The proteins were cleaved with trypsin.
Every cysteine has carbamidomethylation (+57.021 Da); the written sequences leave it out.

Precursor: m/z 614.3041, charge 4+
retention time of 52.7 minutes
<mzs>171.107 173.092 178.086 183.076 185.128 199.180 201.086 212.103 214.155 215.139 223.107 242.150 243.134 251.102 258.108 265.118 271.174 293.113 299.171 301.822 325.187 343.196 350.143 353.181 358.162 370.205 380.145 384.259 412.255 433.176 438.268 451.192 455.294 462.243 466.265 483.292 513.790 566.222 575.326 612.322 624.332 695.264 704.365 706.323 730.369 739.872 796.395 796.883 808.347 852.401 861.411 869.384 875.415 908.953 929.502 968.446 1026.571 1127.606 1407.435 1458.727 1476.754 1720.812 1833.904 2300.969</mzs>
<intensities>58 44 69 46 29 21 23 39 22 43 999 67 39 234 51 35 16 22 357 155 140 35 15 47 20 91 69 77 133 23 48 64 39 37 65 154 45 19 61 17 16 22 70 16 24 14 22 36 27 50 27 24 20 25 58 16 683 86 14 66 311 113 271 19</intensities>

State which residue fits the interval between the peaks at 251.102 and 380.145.
It works out to 129.043, which fits glutamate (E) (residue mass 129.043).

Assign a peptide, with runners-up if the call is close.
1. SYEAGILEDPDHTPPKELWTR 0.99

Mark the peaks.
173.092: int(EA-CO)
183.076: int(EA-H2O)
201.086: int(EA)
215.139: int(LE-CO)
223.107: a2
242.150: int(AGI)
243.134: int(LE)
251.102: b2
258.108: int(EAG)
265.118: int(YE-CO)
293.113: int(YE)
350.143: int(PDH)
358.162: int(LED)
380.145: b3
433.176: b4-H2O
451.192: int(PDHT)
462.243: y3
513.790: y8++
575.326: y4
624.332: y10-NH3++
704.365: y5
730.369: y12-NH3++
796.395: y13++
852.401: y14-NH3++
908.953: y15-NH3++
929.502: y7
1026.571: y8
1127.606: y9
1458.727: y12-H2O
1476.754: y12
1720.812: y14
1833.904: y15

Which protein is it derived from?
Argininosuccinate synthase (SMACR_05724, A0A8S9A3T6), residues 194 to 214.

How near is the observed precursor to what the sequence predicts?
Taking 614.3039 as the calculated m/z, the error equals +0.4 ppm.

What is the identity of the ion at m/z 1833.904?
The annotation at m/z 1833.904 is y15, which stands for the last 15 residues (LEDPDHTPPKELWTR), charge 1+.

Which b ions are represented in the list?
b2 and b3.